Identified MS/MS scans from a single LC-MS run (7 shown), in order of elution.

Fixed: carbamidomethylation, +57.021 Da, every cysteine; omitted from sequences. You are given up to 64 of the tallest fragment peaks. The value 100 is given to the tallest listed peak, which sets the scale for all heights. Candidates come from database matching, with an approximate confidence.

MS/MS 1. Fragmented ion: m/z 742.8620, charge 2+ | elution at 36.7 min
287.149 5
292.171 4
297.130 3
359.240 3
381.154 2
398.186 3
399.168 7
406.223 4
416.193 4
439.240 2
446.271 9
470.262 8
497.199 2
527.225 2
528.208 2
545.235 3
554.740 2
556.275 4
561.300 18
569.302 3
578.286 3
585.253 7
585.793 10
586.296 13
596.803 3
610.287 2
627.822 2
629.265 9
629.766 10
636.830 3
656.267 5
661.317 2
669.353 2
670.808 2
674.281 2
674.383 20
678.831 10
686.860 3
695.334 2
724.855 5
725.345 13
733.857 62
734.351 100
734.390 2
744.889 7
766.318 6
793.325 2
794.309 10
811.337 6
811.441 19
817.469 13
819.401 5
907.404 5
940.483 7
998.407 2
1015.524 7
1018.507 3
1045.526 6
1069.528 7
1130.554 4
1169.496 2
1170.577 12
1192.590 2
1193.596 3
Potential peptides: {"QWTEEHIDSIAR": 0.99}
Elemental formula: C64H97N19O22
Residues whose order the peaks leave open: I10-R12
Peaks accounted for:
| m/z | ion |
|---|---|
| 359.240 | y_3 |
| 446.271 | y_4 |
| 561.300 | y_5 |
| 674.383 | y_6 |
| 811.441 | y_7 |
| 406.223 | y_7++ |
| 940.483 | y_8 |
| 1069.528 | y_9 |
| 1170.577 | y_10 |
| 585.793 | y_10++ |
| 678.831 | y_11++ |
| 416.193 | b_3 |
| 545.235 | b_4 |
| 674.281 | b_5 |
| 811.337 | b_6 |
| 398.186 | b_3-H2O |
| 399.168 | b_3-NH3 |
| 527.225 | b_4-H2O |
| 528.208 | b_4-NH3 |
| 656.267 | b_5-H2O |
| 793.325 | b_6-H2O |
| 794.309 | b_6-NH3 |
| 554.740 | b_9-H2O++ |
| 287.149 | a_2 |
| 733.857 | precursor-H2O++ |
| 734.351 | precursor-NH3++ |
| 497.199 | int TEEH |
| 586.296 | y_10++ isotope |

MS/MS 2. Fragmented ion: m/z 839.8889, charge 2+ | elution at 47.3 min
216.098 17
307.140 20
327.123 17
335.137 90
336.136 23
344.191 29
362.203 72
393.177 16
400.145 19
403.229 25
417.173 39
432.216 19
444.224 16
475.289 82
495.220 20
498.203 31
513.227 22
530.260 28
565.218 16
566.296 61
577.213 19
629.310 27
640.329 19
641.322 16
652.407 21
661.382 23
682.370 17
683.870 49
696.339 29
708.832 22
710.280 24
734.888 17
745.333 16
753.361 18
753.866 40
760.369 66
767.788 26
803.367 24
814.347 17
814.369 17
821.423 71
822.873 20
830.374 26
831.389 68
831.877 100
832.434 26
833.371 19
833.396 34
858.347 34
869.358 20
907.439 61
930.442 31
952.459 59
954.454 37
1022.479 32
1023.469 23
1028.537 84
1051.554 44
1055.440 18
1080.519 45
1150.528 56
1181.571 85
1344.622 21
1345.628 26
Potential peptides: {"NGYYTQM[Oxidation]CAVIQSK": 0.90}
Elemental formula: C71H111N19O24S2
Residues whose order the peaks leave open: N1-Y3, M7-V10, Q12-K14
Peaks accounted for:
| m/z | ion |
|---|---|
| 362.203 | y_3 |
| 475.289 | y_4 |
| 952.459 | y_8 |
| 1080.519 | y_9 |
| 1181.571 | y_10 |
| 1344.622 | y_11 |
| 335.137 | b_3 |
| 498.203 | b_4 |
| 344.191 | y_3-H2O |
| 745.333 | y_12-H2O++ |
| 710.280 | b_6-NH3 |
| 307.140 | a_3 |
| 393.177 | int YTQ |
| 1345.628 | y_11 isotope |

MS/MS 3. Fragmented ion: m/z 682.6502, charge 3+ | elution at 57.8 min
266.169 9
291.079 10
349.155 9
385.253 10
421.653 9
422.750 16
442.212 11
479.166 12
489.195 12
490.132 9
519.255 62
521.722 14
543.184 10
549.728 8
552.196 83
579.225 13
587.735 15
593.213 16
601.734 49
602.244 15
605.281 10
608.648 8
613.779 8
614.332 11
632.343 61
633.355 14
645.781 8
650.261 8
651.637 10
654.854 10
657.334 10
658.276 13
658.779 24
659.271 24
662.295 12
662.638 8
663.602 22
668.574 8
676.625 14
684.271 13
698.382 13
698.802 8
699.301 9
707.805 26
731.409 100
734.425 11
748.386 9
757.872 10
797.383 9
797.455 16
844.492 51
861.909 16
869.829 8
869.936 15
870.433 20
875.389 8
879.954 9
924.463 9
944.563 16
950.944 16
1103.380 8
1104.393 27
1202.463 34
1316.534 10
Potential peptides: {"FCQDHENGDVLVIGWEK": 0.90}
Elemental formula: C90H132N24O29S
Residues whose order the peaks leave open: F1-C2, Q3-D4, H5-D9, G14-K17
Peaks accounted for:
| m/z | ion |
|---|---|
| 519.255 | y_4 |
| 632.343 | y_5 |
| 731.409 | y_6 |
| 844.492 | y_7 |
| 422.750 | y_7++ |
| 748.386 | y_13++ |
| 869.936 | y_15++ |
| 1103.380 | b_9 |
| 552.196 | b_9++ |
| 1202.463 | b_10 |
| 601.734 | b_10++ |
| 658.276 | b_11++ |
| 707.805 | b_12++ |
| 614.332 | y_5-H2O |
| 797.383 | y_14-NH3++ |
| 543.184 | b_9-H2O++ |
| 593.213 | b_10-NH3++ |
| 698.802 | b_12-H2O++ |
| 699.301 | b_12-NH3++ |
| 870.433 | y_15++ isotope |

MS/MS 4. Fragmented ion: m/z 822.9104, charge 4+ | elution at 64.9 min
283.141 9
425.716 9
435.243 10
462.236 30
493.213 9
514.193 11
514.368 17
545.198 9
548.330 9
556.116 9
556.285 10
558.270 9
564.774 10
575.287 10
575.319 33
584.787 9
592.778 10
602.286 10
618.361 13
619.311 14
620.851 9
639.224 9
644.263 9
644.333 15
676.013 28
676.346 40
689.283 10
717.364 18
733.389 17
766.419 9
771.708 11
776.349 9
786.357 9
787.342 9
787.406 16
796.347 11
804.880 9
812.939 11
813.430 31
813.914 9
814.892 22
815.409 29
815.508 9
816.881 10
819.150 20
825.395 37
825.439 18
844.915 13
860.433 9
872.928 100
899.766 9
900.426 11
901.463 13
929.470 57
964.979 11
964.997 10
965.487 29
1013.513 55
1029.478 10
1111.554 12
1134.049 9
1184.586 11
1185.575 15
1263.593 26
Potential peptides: {"LGYQISASTGGGGNPAIGDNMSTHTSHYILIR": 0.90}
Elemental formula: C141H222N42O47S
Residues whose order the peaks leave open: L1-Q4, S6-A7, S8-T9, G10-N14, G18-S22, T23-Y28, I29-R32
Peaks accounted for:
| m/z | ion |
|---|---|
| 514.368 | y_4 |
| 620.851 | y_10++ |
| 872.928 | y_15++ |
| 929.470 | y_16++ |
| 964.979 | y_17++ |
| 1013.513 | y_18++ |
| 676.013 | y_18+++ |
| 1184.586 | y_23++ |
| 462.236 | b_4 |
| 575.319 | b_5 |
| 733.389 | b_7 |
| 1263.593 | b_14 |
| 283.141 | int NPA |
| 676.346 | y_18+++ isotope |

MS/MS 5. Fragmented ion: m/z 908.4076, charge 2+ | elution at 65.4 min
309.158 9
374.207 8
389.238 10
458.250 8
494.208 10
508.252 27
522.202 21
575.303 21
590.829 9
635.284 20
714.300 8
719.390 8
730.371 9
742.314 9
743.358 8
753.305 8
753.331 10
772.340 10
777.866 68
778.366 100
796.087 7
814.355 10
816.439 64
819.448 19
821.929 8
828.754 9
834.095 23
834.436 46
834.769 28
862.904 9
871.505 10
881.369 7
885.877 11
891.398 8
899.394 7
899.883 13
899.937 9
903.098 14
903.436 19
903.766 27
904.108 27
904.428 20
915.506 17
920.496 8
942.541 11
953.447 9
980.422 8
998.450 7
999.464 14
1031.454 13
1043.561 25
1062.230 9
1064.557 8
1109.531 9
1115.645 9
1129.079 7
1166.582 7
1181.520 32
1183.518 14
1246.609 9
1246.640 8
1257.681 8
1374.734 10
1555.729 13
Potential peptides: {"CTPYITDCVMGEIEK": 0.90}
Elemental formula: C76H122N18O27S3
Residues whose order the peaks leave open: C1-T2, P3-Y4, T6-M10, G11-E12, I13-K15
Peaks accounted for:
| m/z | ion |
|---|---|
| 389.238 | y_3 |
| 575.303 | y_5 |
| 1181.520 | y_10 |
| 777.866 | y_13++ |
| 522.202 | b_4 |
| 635.284 | b_5 |
| 494.208 | a_4 |
| 899.394 | precursor-H2O++ |
| 899.883 | precursor-NH3++ |
| 778.366 | y_13++ isotope |

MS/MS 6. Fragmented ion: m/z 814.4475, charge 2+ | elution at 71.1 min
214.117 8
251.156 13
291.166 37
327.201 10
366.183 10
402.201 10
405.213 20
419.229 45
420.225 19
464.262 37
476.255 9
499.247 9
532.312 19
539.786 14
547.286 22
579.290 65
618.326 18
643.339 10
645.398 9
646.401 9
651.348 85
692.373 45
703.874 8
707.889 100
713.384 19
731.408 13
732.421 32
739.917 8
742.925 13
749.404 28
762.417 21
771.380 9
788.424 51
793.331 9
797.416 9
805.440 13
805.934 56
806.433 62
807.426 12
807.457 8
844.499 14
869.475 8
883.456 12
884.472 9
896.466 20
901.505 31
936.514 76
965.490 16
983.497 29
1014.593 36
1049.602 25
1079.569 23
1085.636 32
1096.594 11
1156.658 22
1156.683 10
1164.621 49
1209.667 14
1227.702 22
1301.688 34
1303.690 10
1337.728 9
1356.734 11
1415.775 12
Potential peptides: {"NVLHDLGFSLIQSGK": 0.99}
Elemental formula: C73H118N20O22
Residues whose order the peaks leave open: N1-V2, S13-K15
Peaks accounted for:
| m/z | ion |
|---|---|
| 291.166 | y_3 |
| 419.229 | y_4 |
| 532.312 | y_5 |
| 645.398 | y_6 |
| 732.421 | y_7 |
| 936.514 | y_9 |
| 1049.602 | y_10 |
| 1164.621 | y_11 |
| 1301.688 | y_12 |
| 651.348 | y_12++ |
| 707.889 | y_13++ |
| 214.117 | b_2 |
| 327.201 | b_3 |
| 464.262 | b_4 |
| 579.290 | b_5 |
| 692.373 | b_6 |
| 749.404 | b_7 |
| 896.466 | b_8 |
| 983.497 | b_9 |
| 1096.594 | b_10 |
| 1209.667 | b_11 |
| 1337.728 | b_12 |
| 402.201 | y_4-NH3 |
| 965.490 | b_9-H2O |
| 1079.569 | b_10-NH3 |
| 539.786 | b_10-H2O++ |
| 703.874 | b_13-H2O++ |
| 805.440 | precursor-H2O++ |
| 805.934 | precursor-NH3++ |
| 405.213 | int LGFS |
| 806.433 | precursor-NH3++ isotope |

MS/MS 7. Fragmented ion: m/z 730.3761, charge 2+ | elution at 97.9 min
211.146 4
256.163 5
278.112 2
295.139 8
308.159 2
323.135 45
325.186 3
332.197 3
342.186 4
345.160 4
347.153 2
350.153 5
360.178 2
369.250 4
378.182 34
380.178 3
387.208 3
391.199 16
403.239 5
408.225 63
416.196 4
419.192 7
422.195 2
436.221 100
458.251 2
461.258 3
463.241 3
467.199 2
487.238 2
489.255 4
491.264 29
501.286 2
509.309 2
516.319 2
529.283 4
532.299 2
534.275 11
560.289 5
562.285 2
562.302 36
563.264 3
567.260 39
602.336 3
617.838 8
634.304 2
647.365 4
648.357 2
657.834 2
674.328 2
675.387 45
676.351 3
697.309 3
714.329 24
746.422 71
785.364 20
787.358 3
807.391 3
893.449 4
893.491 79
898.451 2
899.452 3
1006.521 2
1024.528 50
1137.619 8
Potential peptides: {"[Gln->pyro-Glu]-QNPIMFALALCAK": 0.99}
Elemental formula: C66H106N16O17S2
Residues whose order the peaks leave open: Q1-N2, C11-K13
Peaks accounted for:
| m/z | ion |
|---|---|
| 378.182 | y_3 |
| 491.264 | y_4 |
| 562.302 | y_5 |
| 675.387 | y_6 |
| 746.422 | y_7 |
| 893.491 | y_8 |
| 1024.528 | y_9 |
| 1137.619 | y_10 |
| 617.838 | y_11++ |
| 323.135 | b_3 |
| 436.221 | b_4 |
| 567.260 | b_5 |
| 714.329 | b_6 |
| 785.364 | b_7 |
| 898.451 | b_8 |
| 419.192 | b_4-NH3 |
| 697.309 | b_6-NH3 |
| 295.139 | a_3 |
| 408.225 | a_4 |
| 211.146 | int PI |
| 256.163 | int ALA |
| 325.186 | int NPI |
| 332.197 | int FAL |
| 342.186 | int PIM |
| 345.160 | int ALC |
| 350.153 | int MFA |
| 369.250 | int ALAL |
| 416.196 | int ALCA |
| 463.241 | int IMFA |
| 489.255 | int PIMF |
| 560.289 | int PIMFA |

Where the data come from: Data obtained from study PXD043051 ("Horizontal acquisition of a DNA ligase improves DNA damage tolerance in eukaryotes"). Material from Adineta vaga was analysed. Recorded for this sample: material: whole animal soluble protein extract. Digestion was done with trypsin. The mass spectrometer was timsTOF Pro.